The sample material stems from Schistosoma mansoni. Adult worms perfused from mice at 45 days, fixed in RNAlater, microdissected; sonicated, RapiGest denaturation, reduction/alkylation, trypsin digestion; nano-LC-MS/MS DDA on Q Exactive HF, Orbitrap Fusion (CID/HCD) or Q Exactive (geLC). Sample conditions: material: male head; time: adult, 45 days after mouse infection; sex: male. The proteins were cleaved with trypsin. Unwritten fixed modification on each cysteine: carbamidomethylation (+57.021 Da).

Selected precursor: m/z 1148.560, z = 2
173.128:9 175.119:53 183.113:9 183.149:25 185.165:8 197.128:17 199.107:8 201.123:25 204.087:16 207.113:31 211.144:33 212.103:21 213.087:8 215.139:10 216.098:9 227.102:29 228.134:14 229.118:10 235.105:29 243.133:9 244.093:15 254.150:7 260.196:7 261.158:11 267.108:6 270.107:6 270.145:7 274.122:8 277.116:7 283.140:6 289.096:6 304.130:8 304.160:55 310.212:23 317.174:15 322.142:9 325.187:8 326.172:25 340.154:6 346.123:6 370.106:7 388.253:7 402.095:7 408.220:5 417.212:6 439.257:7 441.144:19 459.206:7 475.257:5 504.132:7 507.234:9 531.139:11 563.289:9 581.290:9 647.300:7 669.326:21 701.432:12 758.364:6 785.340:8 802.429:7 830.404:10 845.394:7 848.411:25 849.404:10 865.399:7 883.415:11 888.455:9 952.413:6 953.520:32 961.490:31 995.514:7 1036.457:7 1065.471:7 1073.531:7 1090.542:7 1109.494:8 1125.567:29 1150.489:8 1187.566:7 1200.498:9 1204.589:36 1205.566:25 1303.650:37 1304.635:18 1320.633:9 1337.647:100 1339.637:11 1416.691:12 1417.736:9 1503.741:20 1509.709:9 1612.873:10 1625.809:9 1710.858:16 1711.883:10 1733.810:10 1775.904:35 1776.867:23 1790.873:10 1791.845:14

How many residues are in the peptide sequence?
21 residues in total.

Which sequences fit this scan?
#1 SFLSAGTESLVNELSTQIDER (90%)

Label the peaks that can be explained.
- y1+, 175.119
- a2+, 207.113
- int(SAG), 216.098
- b2+, 235.105
- y2+, 304.160
- b4-H2O+, 417.212
- b6+, 563.289
- y7-H2O+, 830.404
- y7+, 848.411
- y8+, 961.490
- y9-NH3+, 1073.531
- y9+, 1090.542
- y10-NH3+, 1187.566
- y10+, 1204.589
- y11+, 1303.650
- y13+, 1503.741
- y16+, 1790.873